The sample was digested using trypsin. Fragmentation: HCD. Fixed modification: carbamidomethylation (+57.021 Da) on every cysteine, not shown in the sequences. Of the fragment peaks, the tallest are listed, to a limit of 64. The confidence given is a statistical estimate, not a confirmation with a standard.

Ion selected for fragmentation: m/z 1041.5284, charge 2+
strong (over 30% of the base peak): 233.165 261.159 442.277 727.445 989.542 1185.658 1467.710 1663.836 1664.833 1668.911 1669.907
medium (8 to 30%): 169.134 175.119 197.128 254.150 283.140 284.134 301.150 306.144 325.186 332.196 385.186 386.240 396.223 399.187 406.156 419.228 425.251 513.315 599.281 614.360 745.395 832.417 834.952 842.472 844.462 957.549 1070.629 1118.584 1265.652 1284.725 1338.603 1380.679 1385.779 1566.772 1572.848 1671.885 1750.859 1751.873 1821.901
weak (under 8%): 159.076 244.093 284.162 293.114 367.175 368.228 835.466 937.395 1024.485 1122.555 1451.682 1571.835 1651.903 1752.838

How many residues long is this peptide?
Peptide length = 19 residues.

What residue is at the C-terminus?
R, arginine.

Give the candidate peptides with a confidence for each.
IFASPVSDFEFDITAPGIR
How sure: almost certain

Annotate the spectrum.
{"159.076": "AS internal", "169.134": "PV-28 internal", "175.119": "y1", "197.128": "PV internal", "233.165": "a2", "261.159": "b2", "284.162": "SPV internal", "306.144": "FAS internal", "332.196": "b3", "399.187": "PVSD internal", "419.228": "b4", "425.251": "y4-17", "442.277": "y4", "513.315": "y5", "614.360": "y6", "727.445": "y7", "832.417": "y15^2+", "842.472": "y8", "989.542": "y9", "1118.584": "y10", "1265.652": "y11", "1380.679": "y12", "1467.710": "y13", "1566.772": "y14", "1663.836": "y15", "1664.833": "y15 M+1", "1750.859": "y16", "1751.873": "y16 M+1", "1821.901": "y17"}